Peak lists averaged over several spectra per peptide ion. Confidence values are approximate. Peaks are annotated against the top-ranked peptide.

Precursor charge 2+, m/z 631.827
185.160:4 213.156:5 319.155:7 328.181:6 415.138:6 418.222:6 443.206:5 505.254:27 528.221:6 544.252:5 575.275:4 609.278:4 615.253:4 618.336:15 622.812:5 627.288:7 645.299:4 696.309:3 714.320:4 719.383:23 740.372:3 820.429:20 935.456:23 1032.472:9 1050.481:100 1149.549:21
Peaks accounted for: y3 319.155, y4 418.222, y5 505.254, y6 618.336, y7 719.383, y8 820.429, y9 935.456, y10 1050.481, y11 1149.549, y11 2+ 575.275, b2 213.156, b3 328.181, b4 443.206, b5 544.252, b6 645.299, y10-H2O 1032.472, b6-H2O 627.288, b7-H2O 740.372, a2 185.160, prec-H2O 2+ 622.812
Candidate sequences: {"IVDDTTISVDGK": "99%"}
Mods: none
Calculated monoisotopic mass: 1261.6402 Da
Bond coverage: 9 of 11
Residues whose order the peaks leave open: D10-K12

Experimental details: Origin (species): Zea mays. The technique used to fragment the peptides was CID.